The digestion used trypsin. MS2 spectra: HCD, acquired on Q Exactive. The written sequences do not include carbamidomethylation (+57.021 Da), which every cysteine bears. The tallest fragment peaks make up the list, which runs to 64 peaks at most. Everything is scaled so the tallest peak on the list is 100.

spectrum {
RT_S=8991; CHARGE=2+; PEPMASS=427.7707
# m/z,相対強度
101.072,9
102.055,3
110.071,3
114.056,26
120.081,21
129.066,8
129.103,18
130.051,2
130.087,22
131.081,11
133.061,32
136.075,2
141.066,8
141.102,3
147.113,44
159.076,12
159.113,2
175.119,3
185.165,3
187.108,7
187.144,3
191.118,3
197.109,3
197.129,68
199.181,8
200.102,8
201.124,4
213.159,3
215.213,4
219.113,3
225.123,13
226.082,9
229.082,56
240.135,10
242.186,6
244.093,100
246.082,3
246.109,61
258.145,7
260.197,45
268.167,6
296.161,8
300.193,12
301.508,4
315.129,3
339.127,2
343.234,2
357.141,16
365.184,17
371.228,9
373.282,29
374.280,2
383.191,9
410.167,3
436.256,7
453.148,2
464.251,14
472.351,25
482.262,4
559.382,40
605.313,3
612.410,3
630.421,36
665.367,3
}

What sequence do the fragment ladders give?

Charge 2+ and m/z 427.7707 put the neutral mass of the precursor at 853.527 Da.

The y series is read from the C-terminus and starts from water plus a proton (19.018):
y1 147.113: +128.095 = K
y2 260.197: +113.084 = L/I
y3 373.282: +113.085 = L/I
y4 472.351: +99.069 = V
y5 559.382: +87.031 = S
y6 630.421: +71.039 = A
How far from the last y ion to MH+? 224.11 = a gap, left open

The b-ion series, read from the N-terminus, with a start of 1.007 (one proton):
b? 225.123: +224.116 = a gap, left open
b? 296.161: +71.038 = A
b? 383.191: +87.030 = S
b? 482.262: +99.071 = V
Gap between the last b ion and the whole peptide (MH+, less water): 354.26 = a gap, left open

What the steps support is [224.116]ASVLLK; they leave the rest open. Leu and Ile weigh the same, so both are written L.

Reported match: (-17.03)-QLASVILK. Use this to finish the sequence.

The gap of 224.116 is (-17.03)-QL, calculated 224.116.
Peptide mass: 853.527 Da (calculated).

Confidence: 0.99
Fragment ions:
147.113	y1 +K
260.197	y2 +L
373.282	y3 +I
472.351	y4 +V
559.382	y5 +S
630.421	y6 +A
225.123	b2 +(-17.03)-QL
296.161	b3 +A
383.191	b4 +S
482.262	b5 +V
129.103	y1-H2O
130.087	y1-NH3
242.186	y2-H2O
612.410	y6-H2O
365.184	b4-H2O
464.251	b5-H2O
197.129	a2
268.167	a3
131.081	internal AS-CO
141.066	internal AS-H2O
159.076	internal AS
159.113	internal SV-CO
185.165	internal VI-CO
187.108	internal SV
213.159	internal VI
240.135	internal ASV-H2O
258.145	internal ASV
300.193	internal SVI
371.228	internal LASV
101.072	imm Q